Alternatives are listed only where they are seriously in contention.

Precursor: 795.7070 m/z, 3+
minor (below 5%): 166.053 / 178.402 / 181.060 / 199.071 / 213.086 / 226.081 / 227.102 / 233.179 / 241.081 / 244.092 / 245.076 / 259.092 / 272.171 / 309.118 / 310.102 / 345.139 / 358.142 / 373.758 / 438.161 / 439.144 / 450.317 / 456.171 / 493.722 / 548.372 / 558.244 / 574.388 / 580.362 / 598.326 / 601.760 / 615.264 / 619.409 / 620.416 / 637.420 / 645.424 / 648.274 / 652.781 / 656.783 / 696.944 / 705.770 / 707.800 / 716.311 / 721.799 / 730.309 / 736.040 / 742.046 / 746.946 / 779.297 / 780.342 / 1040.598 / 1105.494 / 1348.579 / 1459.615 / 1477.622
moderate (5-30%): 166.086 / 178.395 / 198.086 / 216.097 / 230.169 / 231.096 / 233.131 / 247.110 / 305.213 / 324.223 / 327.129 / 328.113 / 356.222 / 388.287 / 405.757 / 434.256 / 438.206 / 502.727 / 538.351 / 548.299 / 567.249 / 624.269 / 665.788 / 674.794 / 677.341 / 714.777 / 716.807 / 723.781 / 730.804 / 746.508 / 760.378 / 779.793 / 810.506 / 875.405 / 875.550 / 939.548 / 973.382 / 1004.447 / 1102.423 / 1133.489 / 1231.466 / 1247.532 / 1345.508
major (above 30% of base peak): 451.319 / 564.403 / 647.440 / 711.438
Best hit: [TMTpro]-ENET[Phospho]DEENTEVM[Oxidation]IK[TMTpro]
Probability: 99%
PTMs: a TMTpro tag on the N-terminus, phosphorylation on T4, oxidation on M12 and a TMTpro tag on K14
Molecular formula: C83[13C]14H160N19[15N]4O41PS
Monoisotopic mass: 2384.0951 Da
Share of listed intensity explained: 65%
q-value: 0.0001
Organism: Homo sapiens
Order not fixed by the main ion series: T4-D5
Fragment matches: 198.09 int. NT-H2O, 213.09 int. TE-H2O, 216.10 int. NT, 226.08 int. NE-H2O, 231.10 int. TE, 241.08 int. EE-H2O, 244.09 int. NE, 245.08 int. DE, 247.11 int. VM[Oxidation], 259.09 int. EE, 305.21 whole tag, 324.22 y3-CH4SO^2, 327.13 int. ENT-H2O, 345.14 int. ENT, 356.22 y3^2, 373.76 y4-CH4SO^2, 405.76 y4^2, 434.26 b1, 451.32 y1, 548.30 b2, 564.40 y2, 647.44 y3-CH4SO, 677.34 b3, 711.44 y3, 746.51 y4-CH4SO, 760.38 b4-H3PO4, 810.51 y4, 875.41 b5-H3PO4, 875.55 y5-CH4SO, 939.55 y5, 973.38 b5, 1004.45 b6-H3PO4, 1040.60 y6, 1102.42 b6, 1133.49 b7-H3PO4, 1231.47 b7, 1247.53 b8-H3PO4, 1345.51 b8, 1348.58 b9-H3PO4, 1477.62 b10-H3PO4

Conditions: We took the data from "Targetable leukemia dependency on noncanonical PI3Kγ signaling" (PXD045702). The origin of the sample is Homo sapiens. Sample conditions: extract: phosphopeptide enrichment (Fe-NTA). Proteolysis was carried out with trypsin. The spectra come from Orbitrap Fusion Lumos, and fragmentation was by HCD.